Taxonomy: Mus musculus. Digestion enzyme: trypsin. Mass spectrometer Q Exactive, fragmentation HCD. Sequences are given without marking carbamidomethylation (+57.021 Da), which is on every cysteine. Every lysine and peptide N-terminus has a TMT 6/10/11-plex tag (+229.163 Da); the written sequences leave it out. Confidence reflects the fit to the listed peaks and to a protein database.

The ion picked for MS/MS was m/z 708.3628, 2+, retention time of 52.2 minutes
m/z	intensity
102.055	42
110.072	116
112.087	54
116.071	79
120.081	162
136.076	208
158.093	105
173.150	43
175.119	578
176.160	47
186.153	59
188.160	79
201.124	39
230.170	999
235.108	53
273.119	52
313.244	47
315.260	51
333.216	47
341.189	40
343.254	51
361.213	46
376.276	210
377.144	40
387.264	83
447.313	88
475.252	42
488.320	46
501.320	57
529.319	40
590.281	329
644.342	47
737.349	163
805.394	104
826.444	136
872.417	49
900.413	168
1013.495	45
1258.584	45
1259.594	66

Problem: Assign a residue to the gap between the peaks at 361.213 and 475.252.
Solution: The match is asparagine (N): gap 114.039, residue mass 114.043.

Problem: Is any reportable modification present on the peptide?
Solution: None to report.

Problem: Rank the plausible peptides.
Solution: MNDFYILDR (99%)

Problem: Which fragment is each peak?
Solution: 112.087 is Imm-R-NH3, 120.081 is Imm-F, 136.076 is Imm-Y, 158.093 is y1-NH3, 175.119 is y1, 230.170 is cleaved tag, 273.119 is y2-NH3, 333.216 is a1, 361.213 is b1, 377.144 is int(NDF), 475.252 is b2, 590.281 is b3, 737.349 is b4, 826.444 is y6, 872.417 is a5, 900.413 is b5, 1013.495 is b6

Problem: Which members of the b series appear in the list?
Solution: b1, b2, b3, b4, b5 and b6.

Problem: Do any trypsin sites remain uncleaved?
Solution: Count: 0.